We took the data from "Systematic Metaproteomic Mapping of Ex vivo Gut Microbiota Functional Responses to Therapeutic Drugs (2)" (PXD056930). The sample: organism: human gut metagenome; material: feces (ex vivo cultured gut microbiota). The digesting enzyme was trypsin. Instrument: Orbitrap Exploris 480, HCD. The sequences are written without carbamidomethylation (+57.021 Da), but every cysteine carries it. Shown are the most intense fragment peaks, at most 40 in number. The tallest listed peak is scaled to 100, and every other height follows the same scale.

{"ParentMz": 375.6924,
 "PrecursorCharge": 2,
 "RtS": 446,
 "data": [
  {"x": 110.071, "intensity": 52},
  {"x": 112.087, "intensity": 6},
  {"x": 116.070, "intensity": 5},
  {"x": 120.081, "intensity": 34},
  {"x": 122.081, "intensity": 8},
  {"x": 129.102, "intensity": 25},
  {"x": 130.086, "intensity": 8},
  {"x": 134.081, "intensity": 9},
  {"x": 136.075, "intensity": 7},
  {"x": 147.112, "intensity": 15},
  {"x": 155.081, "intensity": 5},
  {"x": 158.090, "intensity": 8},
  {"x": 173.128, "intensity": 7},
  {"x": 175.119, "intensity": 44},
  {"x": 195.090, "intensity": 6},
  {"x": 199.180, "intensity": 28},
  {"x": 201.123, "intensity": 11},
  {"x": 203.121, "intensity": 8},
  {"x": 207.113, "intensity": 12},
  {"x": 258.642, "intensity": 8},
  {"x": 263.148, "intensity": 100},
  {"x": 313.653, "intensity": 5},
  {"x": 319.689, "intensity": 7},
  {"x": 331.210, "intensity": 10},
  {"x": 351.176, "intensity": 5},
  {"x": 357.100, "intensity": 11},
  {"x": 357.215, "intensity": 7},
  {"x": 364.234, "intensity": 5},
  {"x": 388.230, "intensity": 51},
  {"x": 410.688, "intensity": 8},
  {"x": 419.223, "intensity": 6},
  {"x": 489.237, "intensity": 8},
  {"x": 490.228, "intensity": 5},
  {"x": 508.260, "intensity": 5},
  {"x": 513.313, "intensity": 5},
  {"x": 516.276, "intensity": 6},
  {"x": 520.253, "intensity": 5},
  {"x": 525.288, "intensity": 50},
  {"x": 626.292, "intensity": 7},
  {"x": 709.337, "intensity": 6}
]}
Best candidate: FSPSANK [0.95]
Modifications: none
Mass error: -0.7 ppm
Backbone bonds with an ion: 4 of 6
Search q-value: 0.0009
Observed mass: 749.370 Da
Residues the ladder does not order: F1-S2, S4-A5
Fragment ions: 120.081 is imm F | 129.102 is y1-H2O+ | 130.086 is y1-NH3+ | 147.112 is y1+ | 207.113 is a2+ | 258.642 is y5++ | 419.223 is y4+ | 490.228 is b5+ | 516.276 is y5+